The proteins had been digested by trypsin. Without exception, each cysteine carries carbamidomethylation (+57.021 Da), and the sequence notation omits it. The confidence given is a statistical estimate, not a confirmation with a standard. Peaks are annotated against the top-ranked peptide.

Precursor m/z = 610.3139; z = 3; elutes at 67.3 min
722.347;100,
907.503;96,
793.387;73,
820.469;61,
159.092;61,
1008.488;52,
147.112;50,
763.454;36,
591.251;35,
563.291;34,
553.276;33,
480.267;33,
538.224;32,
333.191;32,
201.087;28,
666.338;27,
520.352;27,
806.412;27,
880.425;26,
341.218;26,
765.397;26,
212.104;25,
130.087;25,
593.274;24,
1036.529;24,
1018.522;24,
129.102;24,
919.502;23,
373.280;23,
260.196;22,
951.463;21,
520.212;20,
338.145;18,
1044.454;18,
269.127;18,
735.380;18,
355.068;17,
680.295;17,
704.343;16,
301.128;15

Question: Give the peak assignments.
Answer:
147.112: y1
260.196: y2
373.280: y3
520.352: y4
763.454: y6
820.469: y7
907.503: y8
201.087: b2
338.145: b3
538.224: b5
722.347: b7
793.387: b8
129.102: y1-H2O
130.087: y1-NH3
806.412: y15-NH3²⁺
520.212: b5-H2O
591.251: b6-H2O
301.128: internal GGW
159.092: imm. W

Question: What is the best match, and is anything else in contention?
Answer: EAHEAALAESGGWFLLK (high)

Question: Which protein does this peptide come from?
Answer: ADF-H domain-containing protein (SMACR_01871, A0A8S8ZX27), residues 13 to 29.